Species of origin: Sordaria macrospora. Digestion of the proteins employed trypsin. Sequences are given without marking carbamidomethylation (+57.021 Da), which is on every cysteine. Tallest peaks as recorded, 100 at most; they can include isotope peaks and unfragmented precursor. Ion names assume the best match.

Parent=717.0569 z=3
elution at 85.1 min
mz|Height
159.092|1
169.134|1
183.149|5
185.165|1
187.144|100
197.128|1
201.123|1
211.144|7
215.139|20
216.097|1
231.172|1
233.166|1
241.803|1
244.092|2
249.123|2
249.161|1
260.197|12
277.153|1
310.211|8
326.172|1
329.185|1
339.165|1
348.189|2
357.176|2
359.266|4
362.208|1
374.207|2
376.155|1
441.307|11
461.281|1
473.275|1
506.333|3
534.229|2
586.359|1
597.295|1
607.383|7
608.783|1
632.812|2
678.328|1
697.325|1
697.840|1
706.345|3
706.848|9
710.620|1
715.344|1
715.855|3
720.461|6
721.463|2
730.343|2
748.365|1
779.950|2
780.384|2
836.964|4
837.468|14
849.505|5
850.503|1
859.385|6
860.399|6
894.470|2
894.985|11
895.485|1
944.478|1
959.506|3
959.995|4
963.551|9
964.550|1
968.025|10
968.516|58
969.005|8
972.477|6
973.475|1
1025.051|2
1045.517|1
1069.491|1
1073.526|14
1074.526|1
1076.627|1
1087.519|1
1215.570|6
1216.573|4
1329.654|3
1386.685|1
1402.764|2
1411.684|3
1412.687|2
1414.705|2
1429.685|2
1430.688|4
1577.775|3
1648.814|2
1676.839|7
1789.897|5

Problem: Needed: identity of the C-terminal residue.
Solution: Lysine (K).

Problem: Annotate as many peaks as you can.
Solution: 187.14 [a2], 215.14 [b2], 1073.53 [b9], 260.20 [y2], 968.03 [y16++], 963.55 [y8], 706.85 [b12-NH3++], 607.38 [y5], 720.46 [y6], 849.51 [y7], 836.96 [y14++], 359.27 [y3], 1430.69 [b12 isotope], 506.33 [y4], 706.35 [b12-H2O++], 959.51 [y16-NH3++], 1411.68 [b12-H2O], 1429.69 [b12], 730.34 [b6-H2O], 894.47 [y15++], 534.23 [int. FDDR], 721.46 [y6 isotope], 244.09 [int. NE], 249.12 [int. TF], 357.18 [int. EIN], 348.19 [int. TFV], 1412.69 [b12-H2O isotope], 715.34 [b12++], 964.55 [y8 isotope], 473.28 [y8-H2O++], 944.48 [b8], 326.17 [int. PVE], 748.37 [b6], 197.13 [b2-H2O], 1076.63 [y9], 216.10 [int. NE-CO], 1074.53 [b9 isotope], 339.17 [int. EIN-H2O], 362.21 [b3], 850.50 [y7 isotope]

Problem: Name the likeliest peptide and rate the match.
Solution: TLFDDRPVEINELTFVIK [high, 99%]